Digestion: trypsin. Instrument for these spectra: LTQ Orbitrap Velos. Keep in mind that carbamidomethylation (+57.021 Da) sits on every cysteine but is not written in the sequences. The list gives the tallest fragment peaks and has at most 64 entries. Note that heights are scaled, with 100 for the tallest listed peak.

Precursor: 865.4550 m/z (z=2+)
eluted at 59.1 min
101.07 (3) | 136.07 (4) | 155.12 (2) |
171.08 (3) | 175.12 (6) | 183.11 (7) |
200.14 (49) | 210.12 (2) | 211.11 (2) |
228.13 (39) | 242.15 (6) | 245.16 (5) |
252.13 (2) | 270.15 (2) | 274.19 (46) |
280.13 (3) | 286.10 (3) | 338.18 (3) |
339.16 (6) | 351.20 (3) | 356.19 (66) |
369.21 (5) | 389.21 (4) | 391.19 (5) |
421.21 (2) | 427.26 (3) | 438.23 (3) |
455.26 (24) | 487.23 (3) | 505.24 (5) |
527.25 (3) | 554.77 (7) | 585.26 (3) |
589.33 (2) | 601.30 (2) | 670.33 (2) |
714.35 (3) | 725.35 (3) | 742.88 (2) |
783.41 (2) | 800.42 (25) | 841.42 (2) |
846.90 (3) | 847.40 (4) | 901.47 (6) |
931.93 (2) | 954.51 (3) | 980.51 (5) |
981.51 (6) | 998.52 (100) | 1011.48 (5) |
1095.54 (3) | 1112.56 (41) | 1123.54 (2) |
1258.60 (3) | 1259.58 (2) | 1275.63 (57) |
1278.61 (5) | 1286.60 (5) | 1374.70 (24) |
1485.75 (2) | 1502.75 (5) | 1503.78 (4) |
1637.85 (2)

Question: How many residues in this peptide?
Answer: 15 residues in total.

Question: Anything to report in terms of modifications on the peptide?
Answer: No modification to report.

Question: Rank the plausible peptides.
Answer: NIQVYNPTPNSLDVR [highly likely]

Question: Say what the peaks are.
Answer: y1 at 175.12, y2 at 274.19, y3 at 389.21, y7 at 800.42, y8 at 901.47, y9 at 998.52, y10 at 1112.56, y11 at 1275.63, y12 at 1374.70, y13 at 1502.75, b2 at 228.13, b3 at 356.19, b4 at 455.26, y9-H2O at 980.51, y9-NH3 at 981.51, y10-NH3 at 1095.54, y11-NH3 at 1258.60, y13-H2O(2+) at 742.88, b2-H2O at 210.12, b2-NH3 at 211.11, b3-H2O at 338.18, b3-NH3 at 339.16, b4-NH3 at 438.23, b5-NH3 at 601.30, b6-H2O at 714.35, b10-H2O at 1123.54, a2 at 200.14, a4 at 427.26, int(IQ) at 242.15, int(QVY) at 391.19, int(QVYN) at 505.24, Imm-Q at 101.07, Imm-Y at 136.07

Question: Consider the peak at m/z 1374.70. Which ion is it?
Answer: The ion observed at m/z 1374.70 is y12. It represents the last 12 residues (VYNPTPNSLDVR), charge 1+.